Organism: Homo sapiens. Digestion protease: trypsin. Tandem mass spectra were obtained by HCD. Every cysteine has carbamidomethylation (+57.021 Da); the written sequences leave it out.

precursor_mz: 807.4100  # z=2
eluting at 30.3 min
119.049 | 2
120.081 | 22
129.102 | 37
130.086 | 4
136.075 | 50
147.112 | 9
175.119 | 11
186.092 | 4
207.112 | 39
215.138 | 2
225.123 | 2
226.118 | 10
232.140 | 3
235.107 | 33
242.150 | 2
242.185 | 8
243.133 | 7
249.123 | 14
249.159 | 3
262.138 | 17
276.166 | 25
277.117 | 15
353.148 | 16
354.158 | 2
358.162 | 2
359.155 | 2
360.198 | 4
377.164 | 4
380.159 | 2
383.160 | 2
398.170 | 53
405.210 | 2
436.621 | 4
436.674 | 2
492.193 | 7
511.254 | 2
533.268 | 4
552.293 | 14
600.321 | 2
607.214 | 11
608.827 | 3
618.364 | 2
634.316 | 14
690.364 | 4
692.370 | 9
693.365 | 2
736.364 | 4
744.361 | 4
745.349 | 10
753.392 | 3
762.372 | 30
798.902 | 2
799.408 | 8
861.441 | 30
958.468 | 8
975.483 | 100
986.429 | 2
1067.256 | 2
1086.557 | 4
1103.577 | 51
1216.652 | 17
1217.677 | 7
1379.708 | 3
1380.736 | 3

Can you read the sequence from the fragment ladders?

For precursor m/z 807.4100 and charge 2+: neutral mass 1612.805 Da.

For the y series, read from the C-terminus and start from water plus a proton (19.018):
y1 175.119: +156.101 = R
y2 276.166: +101.047 = T
y3 405.210: +129.044 = E
y4 533.268: +128.058 = Q
y5 634.316: +101.048 = T
y6 762.372: +128.056 = Q
y7 861.441: +99.069 = V
y8 975.483: +114.042 = N
y9 1103.577: +128.094 = K
y10 1216.652: +113.075 = L/I
Remainder from the last y ion to MH+: 397.16 = a gap, not read here

Reading the b ions from the N-terminus, with a proton (1.007) as the start:
b2 235.107: +234.100 = possibly A + Y, or F + S, or H + P (order not shown)
b3 398.170: +163.063 = Y
b4 511.254: +113.084 = L/I
b6 753.392: +242.138 = possibly E + L/I, or K + N (order not shown)

What the steps support is (234.100 Da)YLKNVQTQETR; they leave the rest open. L is written for L/I.

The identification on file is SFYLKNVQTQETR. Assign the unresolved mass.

- SF: calculated 234.100, observed 234.100
The peptide's calculated mass is 1612.821 Da.

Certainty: 90%
Marked peaks: imm(F) = 120.081, imm(Y) = 136.075, y1 = 175.119, a2 = 207.112, b2 = 235.107, int. LK = 242.185, y2 = 276.166, int. TQE = 359.155, b3-H2O = 380.159, b3 = 398.170, y3 = 405.210, b4 = 511.254, y4 = 533.268, y9++ = 552.293, y10-NH3++ = 600.321, y5 = 634.316, y11++ = 690.364, b6-NH3 = 736.364, y6-H2O = 744.361, y6-NH3 = 745.349, b6 = 753.392, y6 = 762.372, p-NH3++ = 798.902, y7 = 861.441, y8 = 975.483, y9-NH3 = 1086.557, y9 = 1103.577, y10 = 1216.652